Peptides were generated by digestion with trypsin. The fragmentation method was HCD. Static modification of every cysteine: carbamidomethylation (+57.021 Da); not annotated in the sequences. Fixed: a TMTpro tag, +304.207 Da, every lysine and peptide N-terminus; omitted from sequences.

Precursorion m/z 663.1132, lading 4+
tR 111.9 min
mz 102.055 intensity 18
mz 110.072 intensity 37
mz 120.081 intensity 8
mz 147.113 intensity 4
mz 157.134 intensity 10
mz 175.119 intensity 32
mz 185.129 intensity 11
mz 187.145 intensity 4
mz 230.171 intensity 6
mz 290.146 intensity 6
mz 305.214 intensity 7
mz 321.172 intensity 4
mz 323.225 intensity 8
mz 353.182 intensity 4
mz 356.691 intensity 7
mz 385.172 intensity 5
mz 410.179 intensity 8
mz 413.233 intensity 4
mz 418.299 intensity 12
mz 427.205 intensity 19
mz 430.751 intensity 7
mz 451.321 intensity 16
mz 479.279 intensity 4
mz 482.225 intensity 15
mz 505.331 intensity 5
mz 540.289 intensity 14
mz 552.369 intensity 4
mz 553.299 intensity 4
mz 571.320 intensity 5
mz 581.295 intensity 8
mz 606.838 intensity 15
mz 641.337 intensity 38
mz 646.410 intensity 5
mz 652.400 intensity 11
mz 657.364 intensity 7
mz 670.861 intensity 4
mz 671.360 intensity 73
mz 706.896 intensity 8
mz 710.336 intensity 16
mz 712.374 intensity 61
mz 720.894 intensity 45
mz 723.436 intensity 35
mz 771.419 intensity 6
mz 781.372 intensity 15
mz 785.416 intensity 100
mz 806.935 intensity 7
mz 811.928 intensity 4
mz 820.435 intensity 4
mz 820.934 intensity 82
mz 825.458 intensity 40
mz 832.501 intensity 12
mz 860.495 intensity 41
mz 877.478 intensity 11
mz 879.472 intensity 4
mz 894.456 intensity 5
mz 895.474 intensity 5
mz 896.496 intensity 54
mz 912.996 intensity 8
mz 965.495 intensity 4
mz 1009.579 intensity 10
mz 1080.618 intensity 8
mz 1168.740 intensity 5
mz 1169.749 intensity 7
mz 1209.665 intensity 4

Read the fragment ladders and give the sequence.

The precursor, m/z 663.1132 with charge state 4+, has neutral mass 2648.424 Da.

y ladder as read from the C-terminus, with water plus a proton (19.018) as the base:
y1 175.119: +156.101 = R
y2 290.146: +115.027 = D
y3 427.205: +137.059 = H
y4 540.289: +113.084 = L/I
y5 641.337: +101.048 = T
y6 712.374: +71.037 = A
y7 825.458: +113.084 = L/I
y8 896.496: +71.038 = A
y9 1009.579: +113.083 = L/I
y10 1080.618: +71.039 = A
y11 1209.665: +129.047 = E
From: last y ion; to: whole peptide (MH+); difference: 1439.77 = a stretch that the mass alone does not identify

Reading the b ions from the N-terminus, with a proton (1.007) as the start:
b1 418.299: +417.292 = L/I with the terminal +304.21
b2 505.331: +87.032 = S
b3 652.400: +147.069 = F
b4 723.436: +71.036 = A
b5 860.495: +137.059 = H

Given the precursor mass, the b ion at 860.495 and the y ion at 1209.665 break bonds that are 580.28 apart: a stretch that the mass alone does not identify

These steps get as far as LSFAH[gap 580.28]EALALATLHDR, leaving the gaps open. L stands for leucine or isoleucine, which have the same mass.

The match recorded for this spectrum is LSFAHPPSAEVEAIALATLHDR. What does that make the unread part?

The gap of 580.28 is PPSAEV, calculated 580.286.
Whole peptide: calculated 2648.425 Da, measured 2648.424.

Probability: 99%
Assigned peaks: y(1) +R (175.119), y(2) +D (290.146), y(3) +H (427.205), y(4) +L (540.289), y(5) +T (641.337), y(5)²⁺ (321.172), y(6) +A (712.374), y(6)²⁺ (356.691), y(7) +L (825.458), y(7)²⁺ (413.233), y(8) +A (896.496), y(9) +I (1009.579), y(10) +A (1080.618), y(11) +E (1209.665), y(17)²⁺ (895.474), b(1) +L (418.299), b(2) +S (505.331), b(3) +F (652.400), b(4) +A (723.436), b(5) +H (860.495), b(5)²⁺ (430.751), b(6)²⁺ +P (479.279), b(8)²⁺ +PS (571.320), b(9)²⁺ +A (606.838), b(10)²⁺ +E (671.360), b(11)²⁺ +V (720.894), b(12)²⁺ +E (785.416), b(13)²⁺ +A (820.934), b(14)²⁺ +I (877.478), b(15)²⁺ +A (912.996), y(3)-NH3 (410.179), y(8)-NH3 (879.472), b(13)-H2O²⁺ (811.928), a(5) (832.501), int AI-CO (157.134), int AI (185.129), int PPSA (353.182), int PSAE (385.172), int PPSAE (482.225), int PPSAEV (581.295), Imm-E (102.055), Imm-H (110.072), Imm-F (120.081), intact tag (305.214)